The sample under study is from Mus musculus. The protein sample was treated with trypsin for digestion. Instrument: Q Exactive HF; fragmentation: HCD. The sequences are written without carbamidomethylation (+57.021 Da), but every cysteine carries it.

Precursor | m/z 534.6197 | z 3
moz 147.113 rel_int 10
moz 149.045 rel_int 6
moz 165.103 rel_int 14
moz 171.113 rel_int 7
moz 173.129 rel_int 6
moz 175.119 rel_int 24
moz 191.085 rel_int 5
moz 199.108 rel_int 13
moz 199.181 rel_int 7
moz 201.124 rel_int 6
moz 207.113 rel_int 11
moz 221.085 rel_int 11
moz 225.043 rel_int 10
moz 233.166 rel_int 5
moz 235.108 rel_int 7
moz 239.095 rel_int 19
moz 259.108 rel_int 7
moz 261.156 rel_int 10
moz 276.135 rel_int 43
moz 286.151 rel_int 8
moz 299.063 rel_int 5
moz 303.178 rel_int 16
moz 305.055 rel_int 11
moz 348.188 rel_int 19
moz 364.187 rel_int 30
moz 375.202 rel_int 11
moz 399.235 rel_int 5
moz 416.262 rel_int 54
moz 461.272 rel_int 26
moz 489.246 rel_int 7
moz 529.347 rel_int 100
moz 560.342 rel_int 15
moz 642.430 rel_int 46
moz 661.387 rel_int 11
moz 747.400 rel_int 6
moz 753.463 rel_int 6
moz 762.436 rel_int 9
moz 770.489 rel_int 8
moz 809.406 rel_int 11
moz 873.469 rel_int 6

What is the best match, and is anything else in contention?
1. FQVNNDNQLLLQR, probability 99%

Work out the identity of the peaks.
175.119 [y1]; 259.108 [b2-NH3]; 276.135 [b2]; 286.151 [y2-NH3]; 303.178 [y2]; 375.202 [b3]; 399.235 [y3-NH3]; 416.262 [y3]; 489.246 [b4]; 529.347 [y4]; 642.430 [y5]; 753.463 [y6-NH3]; 770.489 [y6]